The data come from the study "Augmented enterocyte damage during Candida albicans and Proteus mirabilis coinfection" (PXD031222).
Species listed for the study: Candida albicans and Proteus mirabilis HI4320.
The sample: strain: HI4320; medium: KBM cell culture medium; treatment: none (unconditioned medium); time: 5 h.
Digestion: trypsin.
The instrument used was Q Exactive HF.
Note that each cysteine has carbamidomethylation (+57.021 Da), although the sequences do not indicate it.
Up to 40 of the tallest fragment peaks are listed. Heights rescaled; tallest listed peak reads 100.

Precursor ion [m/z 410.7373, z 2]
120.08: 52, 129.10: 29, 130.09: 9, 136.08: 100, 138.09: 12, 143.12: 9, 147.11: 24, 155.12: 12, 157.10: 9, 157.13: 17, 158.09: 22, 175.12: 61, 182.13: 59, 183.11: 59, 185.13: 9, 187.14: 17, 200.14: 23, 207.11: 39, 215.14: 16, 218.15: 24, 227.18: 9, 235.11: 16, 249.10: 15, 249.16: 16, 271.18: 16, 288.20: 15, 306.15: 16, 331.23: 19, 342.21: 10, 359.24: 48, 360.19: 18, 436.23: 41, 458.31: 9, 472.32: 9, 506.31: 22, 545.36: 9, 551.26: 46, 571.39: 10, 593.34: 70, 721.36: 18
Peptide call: QVSFALR 0.99
Mods: none | Theoretical neutral mass: 819.4603 Da | Error: -0.3 ppm | Explained intensity: 34% | Bonds covered: 5 of 6 | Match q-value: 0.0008 | From protein: Dihydroxy-acid dehydratase (ilvD, B4F1U3) | Organism: Proteus mirabilis | Measured neutral mass: 819.460 Da
Assignments: imm F (120.08), y1-NH3 (158.09), y1 (175.12), a2 (200.14), y2-NH3 (271.18), y2 (288.20), int(SFA) (306.15), y3-NH3 (342.21), y3 (359.24), y4 (506.31), y5 (593.34)